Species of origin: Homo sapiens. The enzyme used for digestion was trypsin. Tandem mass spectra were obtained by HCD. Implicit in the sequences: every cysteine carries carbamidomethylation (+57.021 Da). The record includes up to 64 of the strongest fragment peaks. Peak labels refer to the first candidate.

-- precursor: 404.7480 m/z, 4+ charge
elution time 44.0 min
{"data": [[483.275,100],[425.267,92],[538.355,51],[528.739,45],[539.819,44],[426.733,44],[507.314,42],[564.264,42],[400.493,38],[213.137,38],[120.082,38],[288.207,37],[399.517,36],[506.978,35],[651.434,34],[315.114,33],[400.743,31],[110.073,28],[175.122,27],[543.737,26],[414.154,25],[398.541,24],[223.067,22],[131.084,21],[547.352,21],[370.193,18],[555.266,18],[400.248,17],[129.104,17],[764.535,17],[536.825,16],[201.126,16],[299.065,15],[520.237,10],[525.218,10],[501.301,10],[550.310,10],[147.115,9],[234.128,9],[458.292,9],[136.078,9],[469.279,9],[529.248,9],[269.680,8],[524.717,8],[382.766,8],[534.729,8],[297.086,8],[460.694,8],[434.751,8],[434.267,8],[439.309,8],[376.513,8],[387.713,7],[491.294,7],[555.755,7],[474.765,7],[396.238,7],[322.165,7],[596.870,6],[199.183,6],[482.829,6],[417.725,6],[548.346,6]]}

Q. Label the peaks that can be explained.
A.
- 110.073: immonium H
- 120.082: immonium F
- 175.122: y1
- 201.126: internal-SL
- 213.137: y3++
- 269.680: y4++
- 288.207: y2
- 370.193: b6++
- 382.766: y6++
- 400.248: precursor-H2O++++
- 400.493: precursor-NH3++++
- 400.743: precursor-NH3++++ iso1
- 417.725: b7-H2O++
- 425.267: y3
- 426.733: b7++
- 439.309: y7++
- 474.765: b8-NH3++
- 482.829: y8++
- 483.275: b8++
- 506.978: y12+++
- 507.314: y12+++ iso1
- 538.355: y4
- 539.819: b9++
- 651.434: y5

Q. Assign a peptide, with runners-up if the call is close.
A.
1) PFRHNSLLLLHLR (99%)

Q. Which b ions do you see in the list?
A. b6, b7, b8 and b9.

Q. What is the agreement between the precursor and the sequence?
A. The m/z should be 404.7440 in theory, so the error is +9.8 ppm.